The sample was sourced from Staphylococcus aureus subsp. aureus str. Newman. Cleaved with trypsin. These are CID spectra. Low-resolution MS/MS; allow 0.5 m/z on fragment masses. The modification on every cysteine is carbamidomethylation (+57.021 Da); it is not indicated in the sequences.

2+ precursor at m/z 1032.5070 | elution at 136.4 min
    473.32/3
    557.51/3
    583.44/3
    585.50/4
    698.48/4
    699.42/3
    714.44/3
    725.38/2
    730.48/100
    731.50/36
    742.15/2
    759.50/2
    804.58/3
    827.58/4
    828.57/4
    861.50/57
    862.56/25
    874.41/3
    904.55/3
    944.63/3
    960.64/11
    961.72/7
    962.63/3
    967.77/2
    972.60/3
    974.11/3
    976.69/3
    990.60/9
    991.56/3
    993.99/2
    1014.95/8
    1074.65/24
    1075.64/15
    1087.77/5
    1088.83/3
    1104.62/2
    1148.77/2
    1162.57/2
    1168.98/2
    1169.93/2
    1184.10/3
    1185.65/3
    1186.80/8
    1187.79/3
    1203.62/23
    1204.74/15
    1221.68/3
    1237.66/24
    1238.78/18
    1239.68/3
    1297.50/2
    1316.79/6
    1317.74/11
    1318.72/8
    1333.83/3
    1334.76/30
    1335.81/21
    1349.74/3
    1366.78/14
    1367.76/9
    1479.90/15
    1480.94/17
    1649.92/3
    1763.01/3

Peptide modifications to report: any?
Nope.

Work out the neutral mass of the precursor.
The value is 2062.999 Da, the product of (m/z − 1.00728) and 2.

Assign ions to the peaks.
473.32 = y5, 730.48 = y7, 861.50 = y8, 960.64 = y9, 1074.65 = y10, 1237.66 = y11, 1366.78 = y12, 1479.90 = y13, 1649.92 = y15, 585.50 = b5, 698.48 = b6, 827.58 = b7, 990.60 = b8, 1104.62 = b9, 1203.62 = b10, 1334.76 = b11, 1349.74 = y12-NH3, 972.60 = b8-H2O, 1185.65 = b10-H2O, 1186.80 = b10-NH3, 1316.79 = b11-H2O, 1317.74 = b11-NH3, 557.51 = a5, 731.50 = y7+i, 862.56 = y8+i, 961.72 = y9+i, 991.56 = b8+i, 1075.64 = y10+i, 1187.79 = b10-NH3+i, 1204.74 = b10+i, 1238.78 = y11+i, 1318.72 = b11-NH3+i, 1335.81 = b11+i, 1367.76 = y12+i, 1480.94 = y13+i

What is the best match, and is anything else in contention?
{"IWDGLLEYNVMPCGLGAR": "very high, 99%"}